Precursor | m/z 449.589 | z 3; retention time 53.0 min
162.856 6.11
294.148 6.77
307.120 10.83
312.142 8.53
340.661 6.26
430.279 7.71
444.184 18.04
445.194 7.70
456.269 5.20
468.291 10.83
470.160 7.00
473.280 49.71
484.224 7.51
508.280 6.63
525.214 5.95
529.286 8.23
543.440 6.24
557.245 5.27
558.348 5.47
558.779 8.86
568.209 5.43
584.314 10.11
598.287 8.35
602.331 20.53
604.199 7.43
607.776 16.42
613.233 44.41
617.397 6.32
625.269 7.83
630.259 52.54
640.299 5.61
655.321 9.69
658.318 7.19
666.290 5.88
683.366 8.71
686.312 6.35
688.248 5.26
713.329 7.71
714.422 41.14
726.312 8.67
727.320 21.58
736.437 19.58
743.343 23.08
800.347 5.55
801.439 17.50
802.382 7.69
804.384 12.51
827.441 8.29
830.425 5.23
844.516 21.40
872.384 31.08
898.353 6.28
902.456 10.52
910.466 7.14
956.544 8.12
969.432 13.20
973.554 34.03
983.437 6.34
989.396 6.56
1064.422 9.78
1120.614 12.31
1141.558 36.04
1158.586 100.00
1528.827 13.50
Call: IIM(+15.99)EEVVKLEK
Confidence: good, 90%
Could also be: none close
Chemical formula: C60H107N13O19S | Calculated mass: 1345.7527 Da | Backbone bonds with an ion: 4 of 10 | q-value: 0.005 | Protein: Envoplakin (EVPL, Q92817) | Protein positions: 1460-1470 | Protein's organism: Homo sapiens | Precursor neutral mass: 1345.745 Da | Residues the ladder does not order: E5-V7, K8-K11
Peak identities:
162.856 6.11 <none>
294.148 6.77 <none>
307.120 10.83 <none>
312.142 8.53 <none>
340.661 6.26 <none>
430.279 7.71 <none>
444.184 18.04 <none>
445.194 7.70 <none>
456.269 5.20 <none>
468.291 10.83 <none>
470.160 7.00 <none>
473.280 49.71 <none>
484.224 7.51 <none>
508.280 6.63 <none>
525.214 5.95 <none>
529.286 8.23 <none>
543.440 6.24 <none>
557.245 5.27 <none>
558.348 5.47 <none>
558.779 8.86 <none>
568.209 5.43 <none>
584.314 10.11 <none>
598.287 8.35 <none>
602.331 20.53 <none>
604.199 7.43 <none>
607.776 16.42 <none>
613.233 44.41 <none>
617.397 6.32 <none>
625.269 7.83 <none>
630.259 52.54 <none>
640.299 5.61 <none>
655.321 9.69 <none>
658.318 7.19 <none>
666.290 5.88 <none>
683.366 8.71 <none>
686.312 6.35 <none>
688.248 5.26 <none>
713.329 7.71 <none>
714.422 41.14 <none>
726.312 8.67 <none>
727.320 21.58 <none>
736.437 19.58 <none>
743.343 23.08 <none>
800.347 5.55 <none>
801.439 17.50 <none>
802.382 7.69 <none>
804.384 12.51 <none>
827.441 8.29 <none>
830.425 5.23 <b7+>
844.516 21.40 <y7+>
872.384 31.08 <none>
898.353 6.28 <none>
902.456 10.52 <none>
910.466 7.14 <none>
956.544 8.12 <y8-NH3+>
969.432 13.20 <none>
973.554 34.03 <y8+>
983.437 6.34 <none>
989.396 6.56 <none>
1064.422 9.78 <none>
1120.614 12.31 <y9+>
1141.558 36.04 <none>
1158.586 100.00 <none>
1528.827 13.50 <none>
Apparently also in the isolation window: WGRDDIENIAR (3+, m/z 448.89): 473.280 y4+, 630.259 b5+, 743.343 b6+, 872.384 b7+, 1158.586 y10+

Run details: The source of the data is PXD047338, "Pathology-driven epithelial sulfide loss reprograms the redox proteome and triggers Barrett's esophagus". The sample was sourced from Homo sapiens. Recorded for this sample: material: esophageal biopsy. Proteins were cut into peptides with trypsin. Mass spectrometer: timsTOF Pro 2.